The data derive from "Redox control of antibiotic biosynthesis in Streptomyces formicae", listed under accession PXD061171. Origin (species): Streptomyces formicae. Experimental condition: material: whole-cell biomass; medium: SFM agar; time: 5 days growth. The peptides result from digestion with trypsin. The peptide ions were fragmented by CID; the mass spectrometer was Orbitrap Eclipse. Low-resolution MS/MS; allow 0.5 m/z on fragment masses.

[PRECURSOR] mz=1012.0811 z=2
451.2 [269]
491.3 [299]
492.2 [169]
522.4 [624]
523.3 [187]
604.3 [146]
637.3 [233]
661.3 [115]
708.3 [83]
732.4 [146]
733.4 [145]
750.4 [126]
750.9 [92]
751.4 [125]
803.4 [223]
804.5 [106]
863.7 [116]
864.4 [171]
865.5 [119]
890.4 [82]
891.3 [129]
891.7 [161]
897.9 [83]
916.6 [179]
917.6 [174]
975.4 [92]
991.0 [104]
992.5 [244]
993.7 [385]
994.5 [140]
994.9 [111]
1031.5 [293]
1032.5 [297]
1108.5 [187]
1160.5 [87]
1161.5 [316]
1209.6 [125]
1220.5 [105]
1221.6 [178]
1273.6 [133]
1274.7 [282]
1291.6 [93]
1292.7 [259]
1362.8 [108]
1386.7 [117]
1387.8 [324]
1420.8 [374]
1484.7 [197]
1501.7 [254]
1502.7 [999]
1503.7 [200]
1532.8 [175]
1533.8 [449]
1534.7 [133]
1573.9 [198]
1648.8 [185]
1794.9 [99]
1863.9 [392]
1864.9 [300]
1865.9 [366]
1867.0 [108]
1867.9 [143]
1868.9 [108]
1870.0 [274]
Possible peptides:
1. (tmtpro)-ADLGAALDEILDAK(tmtpro) (prob. 99%)
Modified residues: a TMTpro tag on the N-terminus and a TMTpro tag on K14
Chemical formula: C77[13C]14H153N17[15N]4O29
Monoisotopic mass: 2022.1494 Da
Mass error: -0.9 ppm
Matched intensity: 35%
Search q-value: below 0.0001
Species: Streptomyces formicae
Observed mass: 2022.148 Da
Stretches of unproven order: A1-D2
Fragment annotation:
* 451.2 = y1
* 491.3 = b2
* 522.4 = y2
* 523.3 = y2+i
* 604.3 = b3
* 637.3 = y3
* 661.3 = b4
* 732.4 = b5
* 750.4 = y4
* 803.4 = b6
* 804.5 = b6+i
* 916.6 = b7
* 975.4 = y6-NH3
* 992.5 = y6
* 1031.5 = b8
* 1160.5 = b9
* 1220.5 = y8
* 1273.6 = b10
* 1274.7 = y9-NH3
* 1291.6 = y9
* 1362.8 = y10
* 1386.7 = b11
* 1501.7 = b12
* 1532.8 = y12